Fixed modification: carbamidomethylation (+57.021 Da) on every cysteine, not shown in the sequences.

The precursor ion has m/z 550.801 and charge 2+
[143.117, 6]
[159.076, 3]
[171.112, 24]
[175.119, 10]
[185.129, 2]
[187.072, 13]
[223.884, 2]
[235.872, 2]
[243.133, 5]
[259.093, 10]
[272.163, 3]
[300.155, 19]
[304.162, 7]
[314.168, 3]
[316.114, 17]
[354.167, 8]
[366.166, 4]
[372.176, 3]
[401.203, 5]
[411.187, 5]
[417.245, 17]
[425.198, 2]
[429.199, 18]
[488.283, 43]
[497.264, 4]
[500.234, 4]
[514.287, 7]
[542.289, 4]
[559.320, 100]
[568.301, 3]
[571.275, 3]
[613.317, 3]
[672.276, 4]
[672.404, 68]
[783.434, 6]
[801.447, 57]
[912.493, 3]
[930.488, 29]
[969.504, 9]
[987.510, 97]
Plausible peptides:
  LGEELAALER (confident, 99%)
Share of listed intensity explained: 93% | Source protein: Ribulose-phosphate 3-epimerase (rpe, A0A0D8FTZ0) | Species: Ferrimicrobium acidiphilum | Neutral mass: 1099.587 Da
Peaks accounted for: a2 143.117, internal GE-CO 159.076, b2 171.112, y1 175.119, internal LA 185.129, internal GE 187.072, internal EL 243.133, internal EE 259.093, a3 272.163, b3 300.155, y2 304.162, internal GEE 316.114, internal EEL-H2O 354.167, internal EEL 372.176, a4 401.203, b4-H2O 411.187, y3 417.245, b4 429.199, y4 488.283, y5 559.320, b6 613.317, y6 672.404, y7-H2O 783.434, y7 801.447, y8 930.488, y9-H2O 969.504, y9 987.510

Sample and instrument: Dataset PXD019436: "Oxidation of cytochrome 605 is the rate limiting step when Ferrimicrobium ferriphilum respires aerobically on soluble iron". The sample was obtained from Ferrimicrobium acidiphilum DSM 19497. Sample details: strain: DSM 19497; material: cells. Protein digestion was performed with trypsin. Spectra were acquired by HCD fragmentation; the instrument was Orbitrap Fusion.